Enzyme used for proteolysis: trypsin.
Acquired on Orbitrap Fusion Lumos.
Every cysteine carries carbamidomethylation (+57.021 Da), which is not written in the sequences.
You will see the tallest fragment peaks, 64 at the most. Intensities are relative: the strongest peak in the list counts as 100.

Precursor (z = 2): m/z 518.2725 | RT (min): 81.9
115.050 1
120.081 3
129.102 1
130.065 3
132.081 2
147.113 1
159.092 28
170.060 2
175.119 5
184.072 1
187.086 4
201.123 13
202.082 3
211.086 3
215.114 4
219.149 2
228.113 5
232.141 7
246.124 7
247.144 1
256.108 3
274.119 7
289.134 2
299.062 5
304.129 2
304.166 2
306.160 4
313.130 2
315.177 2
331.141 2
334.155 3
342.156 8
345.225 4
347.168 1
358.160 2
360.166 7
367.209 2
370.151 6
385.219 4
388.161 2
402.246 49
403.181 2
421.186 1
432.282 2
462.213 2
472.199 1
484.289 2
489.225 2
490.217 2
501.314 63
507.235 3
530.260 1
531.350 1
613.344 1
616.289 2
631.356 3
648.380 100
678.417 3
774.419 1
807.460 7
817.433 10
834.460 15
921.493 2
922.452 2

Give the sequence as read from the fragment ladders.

The precursor has m/z 518.2725 and charge 2+, which gives a neutral mass of 1034.530 Da.

The y-ion series, read from the C-terminus, with a start of 19.018 (water plus a proton):
y1 175.119: +156.101 = R
y2 232.141: +57.022 = G
y3 345.225: +113.084 = L/I
y4 402.246: +57.021 = G
y5 501.314: +99.068 = V
y6 648.380: +147.066 = F
y7 834.460: +186.080 = W
y8 921.493: +87.033 = S
How far from the last y ion to MH+? 114.04 = tentatively N, or G + G

b ladder as read from the N-terminus, with a proton (1.007) as the base:
b ion 115.050: +114.043 = tentatively N, or G + G
b ion 202.082: +87.032 = S
b ion 388.161: +186.079 = W

These singly charged ions give only part of the sequence: [114.043]SWFVGLGR. L stands for leucine or isoleucine, which have the same mass.

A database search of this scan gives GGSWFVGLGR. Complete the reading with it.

GG weighs 114.043, for the gap of 114.043.
Calculated mass 1034.530 Da; observed 1034.530 Da.

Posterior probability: 0.99
Matched peaks:
115.050 b2
120.081 immonium F
159.092 immonium W
175.119 y1
184.072 b3-H2O
202.082 b3
215.114 y2-NH3
219.149 internal-FV-CO
232.141 y2
246.124 internal-SW-CO
247.144 internal-FV
256.108 internal-SW-H2O
274.119 internal-SW
304.166 internal-FVG
306.160 internal-WF-CO
313.130 internal-GSW-H2O
331.141 internal-GSW
334.155 internal-WF
345.225 y3
360.166 a4
370.151 b4-H2O
385.219 y4-NH3
388.161 b4
402.246 y4
421.186 internal-SWF
484.289 y5-NH3
501.314 y5
616.289 b6-H2O
631.356 y6-NH3
648.380 y6
817.433 y7-NH3
834.460 y7
921.493 y8